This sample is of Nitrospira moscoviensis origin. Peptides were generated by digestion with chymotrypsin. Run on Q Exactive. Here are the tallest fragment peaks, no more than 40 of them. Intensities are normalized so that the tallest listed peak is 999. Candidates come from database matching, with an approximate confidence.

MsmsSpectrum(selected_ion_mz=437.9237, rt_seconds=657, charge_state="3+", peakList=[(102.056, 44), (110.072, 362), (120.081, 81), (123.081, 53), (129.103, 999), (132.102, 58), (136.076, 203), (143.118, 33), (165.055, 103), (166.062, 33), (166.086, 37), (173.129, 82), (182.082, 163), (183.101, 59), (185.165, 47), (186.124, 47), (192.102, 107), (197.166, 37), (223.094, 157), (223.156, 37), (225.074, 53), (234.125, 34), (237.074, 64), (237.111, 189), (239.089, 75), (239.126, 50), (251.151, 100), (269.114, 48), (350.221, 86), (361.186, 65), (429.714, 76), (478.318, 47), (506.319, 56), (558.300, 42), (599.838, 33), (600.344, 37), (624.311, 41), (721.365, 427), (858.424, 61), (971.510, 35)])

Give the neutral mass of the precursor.
Computed: 1310.749 Da. Method: (m/z − 1.00728) × 3.

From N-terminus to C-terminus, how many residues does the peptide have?
11 residues in total.

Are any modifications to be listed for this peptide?
Negative.

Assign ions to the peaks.
182.082 is y_1 | 269.114 is y_2 | 624.311 is y_5 | 721.365 is y_6 | 361.186 is y_6++ | 858.424 is y_7 | 429.714 is y_7++ | 971.510 is y_8 | 599.838 is y_10++ | 350.221 is int(VLH) | 478.318 is int(KVLH) | 110.072 is imm(H) | 136.076 is imm(Y) | 600.344 is y_10++ iso1

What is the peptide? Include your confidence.
  LKVLHPQRASY	99%

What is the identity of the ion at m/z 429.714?
The signal at m/z 429.714 corresponds to y_7++, namely the last 7 residues (HPQRASY), charge 2+.

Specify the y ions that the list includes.
y1, y2, y5, y6, y7, y8 and y10.

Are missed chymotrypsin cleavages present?
2 missed: after L1 and L4.

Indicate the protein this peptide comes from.
Stomatin-like protein 2 (Stoml, A0A0K2GK56), residues 92 to 102.